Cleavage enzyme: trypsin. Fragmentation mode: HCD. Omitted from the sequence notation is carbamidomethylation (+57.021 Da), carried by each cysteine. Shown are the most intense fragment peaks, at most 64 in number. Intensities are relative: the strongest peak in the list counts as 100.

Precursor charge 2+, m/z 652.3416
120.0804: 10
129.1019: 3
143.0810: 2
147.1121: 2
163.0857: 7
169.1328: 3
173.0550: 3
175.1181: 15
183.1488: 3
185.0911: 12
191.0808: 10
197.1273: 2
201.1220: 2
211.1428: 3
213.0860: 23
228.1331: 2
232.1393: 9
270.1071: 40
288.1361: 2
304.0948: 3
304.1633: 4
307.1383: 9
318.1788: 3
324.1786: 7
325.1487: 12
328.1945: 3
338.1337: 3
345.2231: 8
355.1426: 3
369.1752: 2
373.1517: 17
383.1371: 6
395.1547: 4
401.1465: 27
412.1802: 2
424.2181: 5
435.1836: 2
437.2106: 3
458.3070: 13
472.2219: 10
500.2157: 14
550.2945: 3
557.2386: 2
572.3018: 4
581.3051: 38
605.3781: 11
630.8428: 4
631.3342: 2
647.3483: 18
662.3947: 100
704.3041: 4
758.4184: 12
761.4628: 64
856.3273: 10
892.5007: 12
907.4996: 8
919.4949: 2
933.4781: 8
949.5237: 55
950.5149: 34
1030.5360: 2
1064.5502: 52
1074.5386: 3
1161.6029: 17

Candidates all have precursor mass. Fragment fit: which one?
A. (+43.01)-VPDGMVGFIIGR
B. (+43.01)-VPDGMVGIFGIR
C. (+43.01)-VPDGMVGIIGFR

A
b and y ions matched: 14 for A, 12 for B and 11 for C.

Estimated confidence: 99%
Fragment annotation: 175.1181 y1 +R | 232.1393 y2 +G | 345.2231 y3 +I | 458.3070 y4 +I | 605.3781 y5 +F | 662.3947 y6 +G | 761.4628 y7 +V | 892.5007 y8 +M | 949.5237 y9 +G | 1064.5502 y10 +D | 1161.6029 y11 +P | 581.3051 y11++ | 143.0810 b1 +(+43.01)-V | 412.1802 b4 +PDG | 328.1945 y3-NH3 | 572.3018 y11-H2O++ | 173.0550 int. DG | 185.0911 int. PD-CO | 213.0860 int. PD | 270.1071 int. PDG | 288.1361 int. GMV | 304.0948 int. DGM | 304.1633 int. VGF | 318.1788 int. GFI | 401.1465 int. PDGM | 500.2157 int. PDGMV | 557.2386 int. PDGMVG | 120.0804 Imm-F